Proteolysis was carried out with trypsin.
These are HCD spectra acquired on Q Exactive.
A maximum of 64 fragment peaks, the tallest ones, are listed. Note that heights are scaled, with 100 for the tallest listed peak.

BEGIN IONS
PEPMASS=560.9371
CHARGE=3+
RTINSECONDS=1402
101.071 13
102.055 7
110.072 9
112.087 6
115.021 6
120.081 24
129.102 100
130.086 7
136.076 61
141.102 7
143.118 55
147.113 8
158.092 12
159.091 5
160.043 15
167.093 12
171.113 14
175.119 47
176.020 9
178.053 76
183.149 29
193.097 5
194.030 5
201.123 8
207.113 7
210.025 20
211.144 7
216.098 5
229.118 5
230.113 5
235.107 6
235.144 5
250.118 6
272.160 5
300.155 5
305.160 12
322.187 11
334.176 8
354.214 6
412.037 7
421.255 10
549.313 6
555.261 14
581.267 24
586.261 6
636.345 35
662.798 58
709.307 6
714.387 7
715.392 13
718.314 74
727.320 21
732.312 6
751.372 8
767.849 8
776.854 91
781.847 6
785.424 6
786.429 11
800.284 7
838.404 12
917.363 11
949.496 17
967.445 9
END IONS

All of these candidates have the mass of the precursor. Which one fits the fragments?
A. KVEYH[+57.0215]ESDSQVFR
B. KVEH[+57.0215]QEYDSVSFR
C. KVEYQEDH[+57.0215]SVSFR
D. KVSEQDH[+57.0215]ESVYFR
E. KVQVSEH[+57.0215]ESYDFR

KVEYH[+57.0215]ESDSQVFR, choice A.

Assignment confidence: highly likely
Peak assignments: y1 at 175.119, y2 at 322.187, y3 at 421.255, y4 at 549.313, y5 at 636.345, y6 at 751.372, y7 at 838.404, y8 at 967.445, y9++ at 581.267, y10++ at 662.798, y11++ at 727.320, y12++ at 776.854, y1-NH3 at 158.092, y2-NH3 at 305.160, y11-H2O++ at 718.314, y12-H2O++ at 767.849, b2-NH3 at 211.144, prec-NH3+++ at 555.261, VE-CO internal at 201.123, SQ internal at 216.098, VE internal at 229.118, VEYH[+57.0215] internal at 586.261, imm. Q at 101.071, imm. E at 102.055, imm. H at 110.072, imm. R-NH3 at 112.087, imm. F at 120.081, imm. Y at 136.076